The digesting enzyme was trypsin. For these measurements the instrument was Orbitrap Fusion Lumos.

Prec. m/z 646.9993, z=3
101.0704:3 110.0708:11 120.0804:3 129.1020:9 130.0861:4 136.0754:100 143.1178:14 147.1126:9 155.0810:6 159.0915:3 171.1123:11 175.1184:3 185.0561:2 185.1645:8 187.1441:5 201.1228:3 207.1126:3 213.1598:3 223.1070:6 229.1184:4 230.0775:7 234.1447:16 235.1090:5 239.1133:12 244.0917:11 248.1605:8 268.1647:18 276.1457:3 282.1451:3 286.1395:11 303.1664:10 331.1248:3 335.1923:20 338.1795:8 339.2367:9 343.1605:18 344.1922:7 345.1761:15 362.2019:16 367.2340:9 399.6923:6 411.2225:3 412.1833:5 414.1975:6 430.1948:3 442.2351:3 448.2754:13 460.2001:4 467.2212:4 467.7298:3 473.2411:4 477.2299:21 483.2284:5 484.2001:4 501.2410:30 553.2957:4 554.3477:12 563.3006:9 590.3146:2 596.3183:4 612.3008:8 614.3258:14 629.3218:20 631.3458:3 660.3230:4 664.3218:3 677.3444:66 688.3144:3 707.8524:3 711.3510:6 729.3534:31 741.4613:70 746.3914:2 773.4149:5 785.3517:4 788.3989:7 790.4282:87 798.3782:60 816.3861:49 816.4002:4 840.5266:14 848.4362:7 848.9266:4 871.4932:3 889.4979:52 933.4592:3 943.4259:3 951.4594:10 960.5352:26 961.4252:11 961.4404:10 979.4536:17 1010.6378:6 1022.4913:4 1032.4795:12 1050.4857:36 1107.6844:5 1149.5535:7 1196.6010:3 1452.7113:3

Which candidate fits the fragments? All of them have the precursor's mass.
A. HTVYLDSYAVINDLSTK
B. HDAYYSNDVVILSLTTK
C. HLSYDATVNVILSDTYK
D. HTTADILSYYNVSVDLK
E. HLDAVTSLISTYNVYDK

A: HTVYLDSYAVINDLSTK.

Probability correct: 99%
Ion assignments:
H immonium: 110.0708
y1-H2O: 129.1020
y1-NH3: 130.0861
Y immonium: 136.0754
internal AV-CO: 143.1178
y1: 147.1126
y3-H2O++: 159.0915
internal AV: 171.1123
internal VI-CO: 185.1645
internal TV: 201.1228
internal YA-CO: 207.1126
internal VI: 213.1598
internal LD: 229.1184
internal ND: 230.0775
internal YA: 235.1090
b2: 239.1133
y2: 248.1605
y3: 335.1923
b3: 338.1795
internal IND: 343.1605
b7-H2O++: 399.6923
internal NDLS: 430.1948
y4: 448.2754
b4-H2O: 483.2284
b4: 501.2410
y10-H2O++: 553.2957
y5: 563.3006
b5-H2O: 596.3183
b5: 614.3258
y6-NH3: 660.3230
y6: 677.3444
b6-H2O: 711.3510
b6: 729.3534
y7: 790.4282
b7-H2O: 798.3782
b7: 816.3861
y8-H2O: 871.4932
y8: 889.4979
a8: 951.4594
y9: 960.5352
b8-H2O: 961.4404
b8: 979.4536
a9: 1022.4913
b9-H2O: 1032.4795
b9: 1050.4857
b10: 1149.5535